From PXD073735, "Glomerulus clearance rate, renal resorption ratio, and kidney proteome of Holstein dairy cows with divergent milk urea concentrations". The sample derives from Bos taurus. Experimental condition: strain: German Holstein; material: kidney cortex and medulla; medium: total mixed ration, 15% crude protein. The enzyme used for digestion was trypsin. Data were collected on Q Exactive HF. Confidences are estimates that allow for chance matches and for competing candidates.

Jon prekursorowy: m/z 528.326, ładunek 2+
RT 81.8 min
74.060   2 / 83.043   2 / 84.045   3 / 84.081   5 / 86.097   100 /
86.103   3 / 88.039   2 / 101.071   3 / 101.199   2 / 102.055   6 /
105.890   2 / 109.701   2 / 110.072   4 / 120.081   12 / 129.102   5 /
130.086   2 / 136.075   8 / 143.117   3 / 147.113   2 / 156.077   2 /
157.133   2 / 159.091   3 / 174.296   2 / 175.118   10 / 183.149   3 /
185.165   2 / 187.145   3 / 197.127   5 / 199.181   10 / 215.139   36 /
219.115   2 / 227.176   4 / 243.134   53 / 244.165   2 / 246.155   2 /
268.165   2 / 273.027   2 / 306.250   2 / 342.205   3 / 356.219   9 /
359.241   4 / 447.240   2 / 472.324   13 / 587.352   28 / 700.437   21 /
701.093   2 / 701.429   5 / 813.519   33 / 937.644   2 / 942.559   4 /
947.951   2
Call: LELIDLLAR (0.99)
Monoisotopic mass: 1054.6386 Da; Matched intensity: 77%; Cleavages seen: 8 of 8; Protein's organism: Bos taurus; Neutral mass: 1054.637 Da
Interpreted peaks: y1 at 175.118, y2 at 246.155, y3 at 359.241, y4 at 472.324, y5 at 587.352, y6 at 700.437, y7 at 813.519, y8 at 942.559, b2 at 243.134, b3 at 356.219, y6-17^2 at 342.205, a2 at 215.139, internal LI-28 at 199.181, internal LI at 227.176, imm E-18 at 84.045, imm L/I at 86.097, imm D at 88.039, imm E at 102.055